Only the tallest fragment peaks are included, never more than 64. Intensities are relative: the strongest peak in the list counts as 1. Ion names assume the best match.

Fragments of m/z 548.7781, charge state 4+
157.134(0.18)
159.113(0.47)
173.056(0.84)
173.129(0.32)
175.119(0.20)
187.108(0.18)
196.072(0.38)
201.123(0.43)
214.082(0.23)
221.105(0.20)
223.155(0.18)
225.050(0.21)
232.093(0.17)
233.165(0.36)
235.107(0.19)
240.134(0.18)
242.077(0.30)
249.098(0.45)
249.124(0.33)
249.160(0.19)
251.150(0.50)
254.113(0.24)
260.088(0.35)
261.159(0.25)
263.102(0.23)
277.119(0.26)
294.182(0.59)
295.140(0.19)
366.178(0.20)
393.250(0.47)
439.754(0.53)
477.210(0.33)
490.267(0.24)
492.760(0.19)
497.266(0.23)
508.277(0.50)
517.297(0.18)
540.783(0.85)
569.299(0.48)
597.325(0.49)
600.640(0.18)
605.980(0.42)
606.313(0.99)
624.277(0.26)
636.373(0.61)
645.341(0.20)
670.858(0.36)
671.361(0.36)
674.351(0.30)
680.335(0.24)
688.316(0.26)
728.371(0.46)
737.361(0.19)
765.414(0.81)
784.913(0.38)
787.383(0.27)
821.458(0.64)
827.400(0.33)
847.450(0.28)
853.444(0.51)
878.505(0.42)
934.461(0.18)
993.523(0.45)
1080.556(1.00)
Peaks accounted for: 294.182 y2 +FK; 393.250 y3 +V; 508.277 y4 +D; 636.373 y5 +K; 765.414 y6 +E; 878.505 y7 +L; 439.754 y7(2+); 993.523 y8 +D; 497.266 y8(2+); 1080.556 y9 +S; 540.783 y9(2+); 597.325 y10(2+) +L; 670.858 y11(2+) +F; 728.371 y12(2+) +D; 784.913 y13(2+) +L; 853.444 y14(2+) +H; 569.299 y14(3+); 173.056 b2 +DG; 260.088 b3 +S; 624.277 b6 +VQH; 737.361 b7 +L; 490.267 y4-H2O; 242.077 b3-H2O; 232.093 a3; 159.113 int. SV-CO; 173.129 int. LS-CO; 187.108 int. SV; 201.123 int. LS; 223.155 int. HL-CO; 233.165 int. FL-CO; 235.107 int. DF-CO; 251.150 int. HL; 261.159 int. FL; 263.102 int. DF; 366.178 int. HLD; 671.361 y11(2+)+i
Rank 1: DGSVQHLDFLSDLEKDVFK
Estimated probability: 99%
Calculated monoisotopic mass: 2191.0797 Da
Precursor mass error: +1.6 ppm
Explained intensity: 65%
Bonds covered: 15 of 18
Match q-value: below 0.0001

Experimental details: The specimen is from Maribacter sp. MAR_2009_72. Cleaved with trypsin. Precursors were fragmented using HCD; instrument: Q Exactive HF.